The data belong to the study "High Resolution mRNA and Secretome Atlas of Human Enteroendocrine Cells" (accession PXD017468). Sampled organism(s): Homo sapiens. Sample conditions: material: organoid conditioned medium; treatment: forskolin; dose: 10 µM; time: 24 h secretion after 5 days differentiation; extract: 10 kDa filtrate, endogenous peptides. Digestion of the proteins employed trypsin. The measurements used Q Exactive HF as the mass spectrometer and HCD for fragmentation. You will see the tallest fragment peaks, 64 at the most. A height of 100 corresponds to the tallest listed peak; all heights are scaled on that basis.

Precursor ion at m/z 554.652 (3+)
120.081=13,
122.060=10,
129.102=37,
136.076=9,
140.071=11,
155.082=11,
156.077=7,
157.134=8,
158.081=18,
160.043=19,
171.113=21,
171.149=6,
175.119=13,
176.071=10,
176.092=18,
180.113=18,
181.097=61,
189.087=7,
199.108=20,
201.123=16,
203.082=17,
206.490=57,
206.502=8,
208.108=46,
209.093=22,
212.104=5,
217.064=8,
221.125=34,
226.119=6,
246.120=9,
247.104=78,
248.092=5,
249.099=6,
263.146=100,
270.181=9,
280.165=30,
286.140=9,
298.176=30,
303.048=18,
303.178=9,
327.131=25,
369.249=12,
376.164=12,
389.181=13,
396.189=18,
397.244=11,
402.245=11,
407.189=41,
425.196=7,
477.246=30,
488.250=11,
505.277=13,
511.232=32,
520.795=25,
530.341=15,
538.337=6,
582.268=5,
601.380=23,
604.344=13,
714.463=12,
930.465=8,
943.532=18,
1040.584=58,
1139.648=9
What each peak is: 175.119 [y1], 303.178 [y2], 402.245 [y3], 530.341 [y4], 601.380 [y5], 714.463 [y6], 943.532 [y9], 1040.584 [y10], 520.795 [y10^2+], 1139.648 [y11], 226.119 [b2], 208.108 [b2-H2O], 209.093 [b2-NH3], 407.189 [b4-NH3], 505.277 [b5-H2O], 604.344 [b6-H2O], 930.465 [b10-H2O], 212.104 [PGG internal], 280.165 [PTV-H2O internal], 286.140 [GDL internal], 298.176 [PTV internal], 327.131 [PGGD internal], 397.244 [PTVV internal]
Rank 1: QPPTVVPGGDLAKVQR
Confidence in the match: 99%
Calculated mass: 1660.9261 Da
Intensity explained: 36%
Cleavages seen: 10 of 15
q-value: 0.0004
Observed mass: 1660.934 Da
Order not fixed by the main ion series: Q1-P2, P3-V5, G8-D10